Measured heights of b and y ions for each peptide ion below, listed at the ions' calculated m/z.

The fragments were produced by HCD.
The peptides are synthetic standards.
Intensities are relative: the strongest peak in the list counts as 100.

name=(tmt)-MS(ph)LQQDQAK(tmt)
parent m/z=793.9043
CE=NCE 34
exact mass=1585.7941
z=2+
peak      m/z       Int.      label
=======================================
1         361.211   67        b1+
2         376.276   70        y1+
3         447.313   40        y2+
4         528.209   11        b2+
5         575.371   100       y3+
6         641.293   2         b3+
7         690.398   35        y4+
8         769.352   9         b4+
9         818.457   27        y5+
10        897.410   5         b5+
11        946.516   20        y6+
12        1012.437  8         b6+
13        1059.600  20        y7+
14        1211.533  3         b8+
15        1226.598  2         y8+

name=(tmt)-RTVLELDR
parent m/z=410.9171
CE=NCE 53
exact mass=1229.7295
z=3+
peak      m/z       Int.      label
=======================================
1         175.119   100       y1+
2         193.639   19        b1++
3         244.163   15        b2++
4         290.146   10        y2+
5         293.697   5         b3++
6         350.239   3         b4++
7         386.271   5         b1+
8         403.230   13        y3+
9         414.761   1         b5++
10        471.303   6         b6++
11        487.319   3         b2+
12        532.273   6         y4+
13        586.387   3         b3+
14        645.357   4         y5+
15        744.425   1         y6+
16        845.473   1         y7+

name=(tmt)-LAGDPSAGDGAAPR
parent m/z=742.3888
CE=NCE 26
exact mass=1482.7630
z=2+
peak      m/z       Int.      label
=======================================
1         175.119   2         y1+
2         272.172   3         y2+
3         343.254   13        b1+
4         414.291   7         b2+
5         471.267   47        y5+
6         586.340   100       b4+
7         643.316   1         y7+
8         714.353   1         y8+
9         770.425   1         b6+
10        841.462   1         b7+
11        898.438   81        y10+
12        1013.510  26        b9+
13        1070.486  4         y12+
14        1141.523  10        y13+
15        1212.606  5         b12+

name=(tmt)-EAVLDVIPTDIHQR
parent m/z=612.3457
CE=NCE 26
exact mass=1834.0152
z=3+
peak      m/z       Int.      label
=======================================
1         277.164   1         y4++
2         303.178   2         y2+
3         433.728   71        y7++
4         440.236   2         y3+
5         490.270   7         y8++
6         529.318   6         b3+
7         553.320   4         y4+
8         642.402   4         b4+
9         668.347   4         y5+
10        757.429   45        b5+
11        769.395   5         y6+
12        856.498   62        b6+
13        866.448   100       y7+
14        969.582   29        b7+
15        979.532   4         y8+

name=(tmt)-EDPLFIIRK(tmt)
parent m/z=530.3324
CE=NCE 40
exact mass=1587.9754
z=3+
peak      m/z       Int.      label
=======================================
1         323.234   2         y3++
2         359.213   7         b1+
3         376.276   13        y1+
4         379.776   2         y4++
5         453.310   2         y5++
6         474.240   55        b2+
7         532.377   1         y2+
8         558.379   100       y7++
9         571.292   7         b3+
10        607.361   3         b8++
11        615.892   4         y8++
12        684.377   13        b4+
13        831.445   9         b5+
14        905.613   1         y5+
15        944.529   2         b6+

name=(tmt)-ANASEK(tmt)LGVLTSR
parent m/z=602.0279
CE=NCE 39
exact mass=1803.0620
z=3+
peak      m/z       Int.      label
=======================================
1         175.119   67        y1+
2         262.151   12        y2+
3         301.207   28        b1+
4         363.199   11        y3+
5         415.250   22        b2+
6         476.283   13        y4+
7         486.287   16        b3+
8         530.314   52        b6++
9         551.861   28        y8++
10        575.351   8         y5+
11        586.856   27        b7++
12        615.366   100       b8++
13        616.382   12        y9++
14        632.373   30        y6+
15        659.898   12        y10++
16        664.901   85        b9++
17        695.417   14        y11++
18        702.362   17        b5+
19        721.443   39        b10++
20        745.457   16        y7+
21        752.438   29        y12++
22        771.966   13        b11++
23        815.482   34        b12++

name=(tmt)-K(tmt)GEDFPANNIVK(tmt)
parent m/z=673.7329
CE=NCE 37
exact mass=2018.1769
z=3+
peak      m/z       Int.      label
=======================================
1         322.728   3         b2++
2         376.276   44        y1+
3         387.250   5         b3++
4         444.763   100       b4++
5         475.344   49        y2+
6         492.806   2         y7++
7         518.297   34        b5++
8         566.340   1         y8++
9         566.824   15        b6++
10        587.428   3         b1+
11        588.428   12        y3+
12        602.342   12        b7++
13        659.364   19        b8++
14        702.471   10        y4+
15        716.385   18        b9++
16        716.885   23        y11++
17        772.927   3         b10++
18        816.514   9         y5+
19        887.551   5         y6+
20        888.519   19        b4+
21        984.604   8         y7+
22        1035.588  5         b5+

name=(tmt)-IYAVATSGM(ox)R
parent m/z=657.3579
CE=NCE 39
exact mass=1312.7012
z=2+
peak      m/z       Int.      label
=======================================
1         175.119   87        y1+
2         343.254   100       b1+
3         486.234   9         y9++
4         506.318   56        b2+
5         577.355   93        b3+
6         676.423   92        b4+
7         747.460   73        b5+
8         808.398   4         y8+
9         848.508   24        b6+
10        935.540   9         b7+
11        971.461   7         y9+
12        992.561   13        b8+

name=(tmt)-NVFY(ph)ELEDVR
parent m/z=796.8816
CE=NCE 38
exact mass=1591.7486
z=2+
peak      m/z       Int.      label
=======================================
1         175.119   22        y1+
2         274.187   100       y2+
3         344.213   22        b1+
4         389.214   7         y3+
5         443.282   15        b2+
6         518.257   2         y4+
7         590.350   14        b3+
8         631.341   4         y5+
9         760.384   2         y6+
10        833.380   7         b4+
11        962.422   11        b5+
12        1003.413  2         y7+
13        1075.506  5         b6+
14        1150.482  3         y8+
15        1204.549  4         b7+
16        1249.550  2         y9+
17        1319.576  15        b8+

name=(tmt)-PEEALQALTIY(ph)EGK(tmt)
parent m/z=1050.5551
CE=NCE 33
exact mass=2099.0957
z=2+
peak      m/z       Int.      label
=======================================
1         376.276   100       y1+
2         433.297   82        y2+
3         456.266   52        b2+
4         562.340   30        y3+
5         585.308   76        b3+
6         656.345   70        b4+
7         769.429   75        b5+
8         805.369   66        y4+
9         897.488   83        b6+
10        918.453   33        y5+
11        968.525   75        b7+
12        1019.501  76        y6+
13        1081.609  43        b8+
14        1132.585  41        y7+
15        1182.657  30        b9+
16        1203.622  41        y8+
17        1444.765  21        y10+
18        1515.802  15        y11+
19        1667.813  17        b12+

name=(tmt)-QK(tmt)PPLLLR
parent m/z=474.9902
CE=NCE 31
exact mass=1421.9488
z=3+
peak      m/z       Int.      label
=======================================
1         175.119   65        y1+
2         288.203   3         y2+
3         306.216   1         y5++
4         354.742   3         y6++
5         358.247   55        b2++
6         401.287   1         y3+
7         406.773   6         b3++
8         455.300   4         b4++
9         511.842   71        b5++
10        533.371   23        y7++
11        568.384   100       b6++
12        611.424   11        y5+
13        624.926   51        b7++
14        708.477   42        y6+
15        715.487   4         b2+
16        1135.760  1         b6+